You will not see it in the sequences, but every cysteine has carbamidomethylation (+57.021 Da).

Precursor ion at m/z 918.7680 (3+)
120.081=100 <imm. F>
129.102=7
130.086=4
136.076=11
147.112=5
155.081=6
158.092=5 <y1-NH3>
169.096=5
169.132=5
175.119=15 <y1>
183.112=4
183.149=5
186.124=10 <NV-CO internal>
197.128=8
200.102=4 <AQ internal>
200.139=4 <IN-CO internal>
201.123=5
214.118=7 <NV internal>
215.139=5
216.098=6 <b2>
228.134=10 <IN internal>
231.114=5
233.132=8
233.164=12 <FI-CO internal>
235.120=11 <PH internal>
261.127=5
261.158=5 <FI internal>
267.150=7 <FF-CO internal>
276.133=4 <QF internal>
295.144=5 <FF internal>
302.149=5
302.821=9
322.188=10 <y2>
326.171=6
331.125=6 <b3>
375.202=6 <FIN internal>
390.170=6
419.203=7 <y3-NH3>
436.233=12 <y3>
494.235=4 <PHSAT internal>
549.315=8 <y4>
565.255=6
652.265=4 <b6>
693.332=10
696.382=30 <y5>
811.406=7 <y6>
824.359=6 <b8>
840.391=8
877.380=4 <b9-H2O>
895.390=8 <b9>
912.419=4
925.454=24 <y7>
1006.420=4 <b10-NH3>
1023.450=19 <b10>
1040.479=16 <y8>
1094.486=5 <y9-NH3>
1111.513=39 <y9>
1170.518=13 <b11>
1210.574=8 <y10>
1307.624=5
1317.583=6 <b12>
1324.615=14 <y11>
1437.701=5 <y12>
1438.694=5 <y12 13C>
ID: TNDPHSATAQFFINVADNDFLNFR
Certainty: 0.99
PTMs: none
Monoisotopic mass: 2753.2834 Da
Explained intensity: 76%
Cleavages seen: 19 of 23
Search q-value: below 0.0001
Protein match: Peptidyl-prolyl cis-trans isomerase (ppiB, B4F1M7)
Observed mass: 2753.282 Da
Stretches of unproven order: T1-N2, P4-S6, A7-T8

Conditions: The study's record names Candida albicans and Proteus mirabilis HI4320. The protease here was trypsin. Analysis was carried out on Q Exactive HF.